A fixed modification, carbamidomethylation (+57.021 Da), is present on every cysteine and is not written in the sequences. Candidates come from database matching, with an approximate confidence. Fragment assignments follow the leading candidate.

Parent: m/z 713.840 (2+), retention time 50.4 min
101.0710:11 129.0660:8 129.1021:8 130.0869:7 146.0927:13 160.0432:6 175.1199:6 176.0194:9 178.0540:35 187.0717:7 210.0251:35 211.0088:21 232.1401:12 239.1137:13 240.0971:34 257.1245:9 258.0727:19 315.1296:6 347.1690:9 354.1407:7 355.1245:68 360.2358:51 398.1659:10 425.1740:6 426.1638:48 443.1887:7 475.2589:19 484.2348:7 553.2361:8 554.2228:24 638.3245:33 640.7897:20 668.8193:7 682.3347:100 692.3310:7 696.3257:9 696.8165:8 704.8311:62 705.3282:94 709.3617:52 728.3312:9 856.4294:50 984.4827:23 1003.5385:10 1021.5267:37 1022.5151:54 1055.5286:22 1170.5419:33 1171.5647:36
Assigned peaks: 360.2358 (y3 +GRK), 475.2589 (y4 +D), 638.3245 (y5 +Y), 709.3617 (y6 +A), 856.4294 (y7 +F), 984.4827 (y8 +Q), 1055.5286 (y9 +A), 1170.5419 (y10 +D), 257.1245 (b2 +QQ), 443.1887 (b4 +DA), 640.7897 (b11++), 129.1021 (y1-H2O), 130.0869 (y1-NH3), 692.3310 (y6-NH3), 484.2348 (y8-NH3++), 239.1137 (b2-H2O), 240.0971 (b2-NH3), 354.1407 (b3-H2O), 355.1245 (b3-NH3), 425.1740 (b4-H2O), 426.1638 (b4-NH3), 553.2361 (b5-H2O), 554.2228 (b5-NH3), 101.0710 (a1), 704.8311 (p-H2O++), 705.3282 (p-NH3++), 187.0717 (int(DA)), 315.1296 (int(QDA)), 347.1690 (int(AQF))
Call: QQDAQFAYDGRK [99%]
Mods: none
Cleavages seen: 9 of 11
Source protein: DUF2599 domain-containing protein (PA1914, Q9I2J0)
Residues: 275-286
Species: Pseudomonas aeruginosa
Residues the ladder does not order: G10-R11

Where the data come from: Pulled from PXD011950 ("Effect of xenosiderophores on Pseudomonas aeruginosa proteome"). The sample comes from Pseudomonas aeruginosa PAO1. Recorded for this sample: strain: PAO1; material: cell lysate; medium: iron-starvation medium. The sample was digested using trypsin. MS used: Q Exactive.